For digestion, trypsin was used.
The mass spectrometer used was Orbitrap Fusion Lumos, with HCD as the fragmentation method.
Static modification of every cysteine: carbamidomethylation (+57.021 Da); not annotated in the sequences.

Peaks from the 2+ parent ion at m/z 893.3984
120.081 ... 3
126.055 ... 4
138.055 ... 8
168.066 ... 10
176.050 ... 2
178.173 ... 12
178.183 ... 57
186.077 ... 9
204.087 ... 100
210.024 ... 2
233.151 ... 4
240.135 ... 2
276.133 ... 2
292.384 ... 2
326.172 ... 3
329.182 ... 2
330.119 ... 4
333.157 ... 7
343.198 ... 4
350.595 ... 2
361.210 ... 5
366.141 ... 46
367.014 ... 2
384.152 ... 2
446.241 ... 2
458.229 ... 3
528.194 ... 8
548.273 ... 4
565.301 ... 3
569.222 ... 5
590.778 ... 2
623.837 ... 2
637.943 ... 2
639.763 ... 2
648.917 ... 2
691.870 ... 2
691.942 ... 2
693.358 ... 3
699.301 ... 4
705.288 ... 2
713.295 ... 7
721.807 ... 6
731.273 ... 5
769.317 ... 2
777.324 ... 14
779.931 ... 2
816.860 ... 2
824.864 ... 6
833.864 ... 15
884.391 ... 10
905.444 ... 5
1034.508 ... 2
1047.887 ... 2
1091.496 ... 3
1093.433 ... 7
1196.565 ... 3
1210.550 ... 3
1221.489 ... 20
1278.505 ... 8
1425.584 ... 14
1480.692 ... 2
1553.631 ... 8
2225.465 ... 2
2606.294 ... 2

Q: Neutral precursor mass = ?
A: 1784.782 Da, calculated as (m/z − 1.00728) × 2.

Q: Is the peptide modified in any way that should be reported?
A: The answer is no.

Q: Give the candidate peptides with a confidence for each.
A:
* KEAESCDCLQGFQLT, probability 0.99

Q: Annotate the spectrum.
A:
120.081,F immonium
233.151,y2
240.135,b2-H2O
329.182,b3
333.157,int QGF
343.198,y3-H2O
361.210,y3
446.241,int LQGF
458.229,b4
548.273,y5-NH3
565.301,y5
639.763,b11 2+
693.358,y6
705.288,b6
713.295,b12 2+
777.324,b13 2+
824.864,b14-H2O 2+
833.864,b14 2+
884.391,precursor-H2O 2+
1093.433,b9
1221.489,b10
1278.505,b11
1425.584,b12
1553.631,b13

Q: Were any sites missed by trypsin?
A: Count: 1. Location: after K1.